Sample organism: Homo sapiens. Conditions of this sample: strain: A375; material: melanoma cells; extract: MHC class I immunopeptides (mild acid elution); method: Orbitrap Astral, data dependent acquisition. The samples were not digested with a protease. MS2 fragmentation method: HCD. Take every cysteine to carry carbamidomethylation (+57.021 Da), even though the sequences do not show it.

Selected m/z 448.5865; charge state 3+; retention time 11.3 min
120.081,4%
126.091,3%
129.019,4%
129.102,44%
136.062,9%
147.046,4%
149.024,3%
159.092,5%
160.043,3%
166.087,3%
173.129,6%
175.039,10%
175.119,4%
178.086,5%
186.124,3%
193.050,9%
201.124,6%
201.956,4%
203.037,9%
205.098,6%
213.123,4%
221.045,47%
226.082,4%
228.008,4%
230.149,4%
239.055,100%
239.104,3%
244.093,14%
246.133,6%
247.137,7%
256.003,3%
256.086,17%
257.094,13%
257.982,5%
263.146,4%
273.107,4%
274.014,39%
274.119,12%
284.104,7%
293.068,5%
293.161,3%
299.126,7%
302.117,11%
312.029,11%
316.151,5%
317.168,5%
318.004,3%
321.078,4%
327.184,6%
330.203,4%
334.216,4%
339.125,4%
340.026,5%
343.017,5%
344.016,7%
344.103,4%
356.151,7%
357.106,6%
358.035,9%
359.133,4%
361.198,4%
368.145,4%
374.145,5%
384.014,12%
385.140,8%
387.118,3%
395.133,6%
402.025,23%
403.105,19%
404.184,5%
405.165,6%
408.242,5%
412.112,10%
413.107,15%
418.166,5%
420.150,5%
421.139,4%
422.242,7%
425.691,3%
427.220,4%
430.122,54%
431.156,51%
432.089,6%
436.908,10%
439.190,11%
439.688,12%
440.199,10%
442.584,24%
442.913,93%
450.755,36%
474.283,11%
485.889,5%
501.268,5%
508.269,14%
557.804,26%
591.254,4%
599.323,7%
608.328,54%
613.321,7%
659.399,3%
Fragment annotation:
imm(W): 159.092
y1: 175.119
b2-NH3: 213.123
b2: 230.149
int(TVD): 316.151
y5++: 330.203
y2: 361.198
y7++: 422.242
b4-NH3: 427.220
precursor-H2O+++: 442.584
precursor-NH3+++: 442.913
y8++: 450.755
y3: 474.283
b5: 501.268
y9++: 508.269
y10++: 557.804
y11-H2O++: 599.323
y11++: 608.328
y5: 659.399
Candidates:
#1 KTVDGPSGKLWR (prob. 99%)
Mods: none | Molecular formula: C60H98N18O17 | Calculated mass: 1342.7357 Da | Mass error: +1.4 ppm | Explained intensity: 27% | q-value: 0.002 | Neutral mass: 1342.738 Da | Order taken from the database: P6-S7, G8-K9